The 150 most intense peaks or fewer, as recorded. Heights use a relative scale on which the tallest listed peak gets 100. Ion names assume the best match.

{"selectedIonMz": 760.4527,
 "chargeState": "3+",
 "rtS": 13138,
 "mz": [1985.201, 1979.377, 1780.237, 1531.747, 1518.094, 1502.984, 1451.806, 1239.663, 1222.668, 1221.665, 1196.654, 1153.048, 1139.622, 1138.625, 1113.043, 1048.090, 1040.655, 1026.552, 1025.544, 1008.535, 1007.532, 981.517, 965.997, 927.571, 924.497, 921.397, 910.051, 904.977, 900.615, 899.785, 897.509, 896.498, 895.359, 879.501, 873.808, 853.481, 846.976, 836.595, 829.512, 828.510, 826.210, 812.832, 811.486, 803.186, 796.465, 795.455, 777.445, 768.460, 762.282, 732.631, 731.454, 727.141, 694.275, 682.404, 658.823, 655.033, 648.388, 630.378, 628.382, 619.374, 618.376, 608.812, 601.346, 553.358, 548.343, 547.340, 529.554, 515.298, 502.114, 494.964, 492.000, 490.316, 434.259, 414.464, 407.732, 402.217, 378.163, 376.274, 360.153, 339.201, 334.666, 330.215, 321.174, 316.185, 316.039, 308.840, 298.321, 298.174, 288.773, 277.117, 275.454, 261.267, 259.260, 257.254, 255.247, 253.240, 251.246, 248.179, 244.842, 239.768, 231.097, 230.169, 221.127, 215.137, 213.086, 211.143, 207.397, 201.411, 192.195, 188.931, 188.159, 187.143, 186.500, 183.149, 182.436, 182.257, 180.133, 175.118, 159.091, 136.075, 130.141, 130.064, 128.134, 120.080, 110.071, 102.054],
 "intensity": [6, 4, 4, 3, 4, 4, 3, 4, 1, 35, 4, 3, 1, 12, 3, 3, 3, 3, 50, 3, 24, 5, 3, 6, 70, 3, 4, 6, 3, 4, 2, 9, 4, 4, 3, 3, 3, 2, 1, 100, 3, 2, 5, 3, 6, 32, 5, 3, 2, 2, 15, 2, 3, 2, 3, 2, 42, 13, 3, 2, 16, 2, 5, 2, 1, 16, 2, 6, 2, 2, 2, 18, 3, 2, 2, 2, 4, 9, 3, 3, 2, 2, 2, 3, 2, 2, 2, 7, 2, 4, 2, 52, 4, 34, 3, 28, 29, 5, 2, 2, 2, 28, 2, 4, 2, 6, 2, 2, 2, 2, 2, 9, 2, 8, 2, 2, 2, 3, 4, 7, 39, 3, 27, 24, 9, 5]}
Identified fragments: 376.274 = y1 +K[+229.1629], 490.316 = y2 +N, 618.376 = y3 +Q, 731.454 = y4 +L, 828.510 = y5 +P, 927.571 = y6 +V, 1040.655 = y7 +L, 434.259 = b2 +[+229.1629]-GF, 547.340 = b3 +L, 648.388 = b4 +T, 795.455 = b5 +F, 924.497 = b6 +E, 1025.544 = b7 +T, 1138.625 = b8 +I, 1239.663 = b9 +T, 1451.806 = b11 +LV, 601.346 = y3-NH3, 811.486 = y5-NH3, 630.378 = b4-H2O, 777.445 = b5-H2O, 1007.532 = b7-H2O, 1221.665 = b9-H2O, 896.498 = a6, 183.149 = internal PL-CO, 187.143 = internal LT-CO, 211.143 = internal PL, 213.086 = internal ET-H2O, 215.137 = internal LT, 231.097 = internal ET, 277.117 = internal FE, 298.174 = internal TIT-H2O, 316.185 = internal TIT, 339.201 = internal PLQ, 360.153 = internal TFE-H2O, 378.163 = internal TFE, 102.054 = immonium E, 120.080 = immonium F, 230.169 = tag ion, 128.134 = reporter ion, 130.141 = reporter ion, 548.343 = b3 iso1, 619.374 = y3 iso1, 796.465 = b5 iso1, 829.512 = y5 iso1, 897.509 = a6 iso1, 1008.535 = b7-H2O iso1, 1026.552 = b7 iso1, 1139.622 = b8 iso1, 1222.668 = b9-H2O iso1
Ranked matches:
  [+229.1629]-GFLTFETITLVPLQNK[+229.1629] (99%)
Modified residues: a TMT 6/10/11-plex tag on the N-terminus and a TMT 6/10/11-plex tag on K16
Molecular formula: C102[13C]8H177N21[15N]2O28
Theoretical neutral mass: 2278.3343 Da
Error: +0.9 ppm
Explained intensity: 66%
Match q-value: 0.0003

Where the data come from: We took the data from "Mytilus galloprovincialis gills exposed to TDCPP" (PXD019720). Taxon: Mytilus galloprovincialis. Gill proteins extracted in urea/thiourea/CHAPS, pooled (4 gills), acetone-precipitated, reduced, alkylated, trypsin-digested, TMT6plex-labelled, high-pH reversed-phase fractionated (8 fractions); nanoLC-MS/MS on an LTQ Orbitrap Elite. Sample conditions: run type: fraction series; material: gills; mixed conditions: control, solvent control (acetone) and TDCPP 10 µg/L at 7 and 28 days; extract: high pH reversed-phase peptide fraction; fraction: fraction 8. Proteins were subjected to digestion with trypsin. Instrument of acquisition: LTQ Orbitrap Elite.